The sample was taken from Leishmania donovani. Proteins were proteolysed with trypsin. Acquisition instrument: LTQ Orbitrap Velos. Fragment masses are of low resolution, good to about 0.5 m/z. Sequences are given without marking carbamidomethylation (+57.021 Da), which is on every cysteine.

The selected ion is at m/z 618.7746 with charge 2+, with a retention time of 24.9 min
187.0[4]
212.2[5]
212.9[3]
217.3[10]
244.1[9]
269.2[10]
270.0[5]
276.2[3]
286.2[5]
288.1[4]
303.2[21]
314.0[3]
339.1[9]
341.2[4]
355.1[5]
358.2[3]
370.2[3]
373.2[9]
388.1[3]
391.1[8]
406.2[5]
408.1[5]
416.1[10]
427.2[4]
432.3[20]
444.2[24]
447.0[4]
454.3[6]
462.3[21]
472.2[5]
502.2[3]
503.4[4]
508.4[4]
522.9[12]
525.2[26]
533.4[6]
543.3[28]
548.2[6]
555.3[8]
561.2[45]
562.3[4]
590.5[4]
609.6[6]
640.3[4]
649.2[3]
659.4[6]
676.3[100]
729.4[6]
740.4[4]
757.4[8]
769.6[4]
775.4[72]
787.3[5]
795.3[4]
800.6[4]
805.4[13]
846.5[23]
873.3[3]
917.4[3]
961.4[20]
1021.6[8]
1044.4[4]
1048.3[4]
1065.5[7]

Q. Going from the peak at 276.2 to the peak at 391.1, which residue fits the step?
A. The gap comes to 114.9. The residue that fits is aspartate (D), residue mass 115.0.

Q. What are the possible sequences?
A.
1) SSTDAVDEEQR (very high, 99%)

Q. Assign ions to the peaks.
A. 276.2 -> b3 | 286.2 -> y2-NH3 | 303.2 -> y2 | 339.1 -> y5^2 | 373.2 -> b4-H2O | 391.1 -> b4 | 432.3 -> y3 | 444.2 -> b5-H2O | 462.3 -> b5 | 522.9 -> y9-H2O^2 | 543.3 -> b6-H2O or y4-H2O | 561.2 -> y4 or b6 | 676.3 -> y5 | 757.4 -> y6-H2O | 775.4 -> y6 | 787.3 -> b8-H2O | 805.4 -> b8 | 846.5 -> y7 | 961.4 -> y8

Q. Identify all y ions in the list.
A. y2, y3, y5, y6, y7 and y8.

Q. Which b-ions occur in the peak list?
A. b3, b4, b5 and b8.

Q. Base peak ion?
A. The peak at m/z 676.3 comes from y5, that is, the last 5 residues (DEEQR), charge 1+.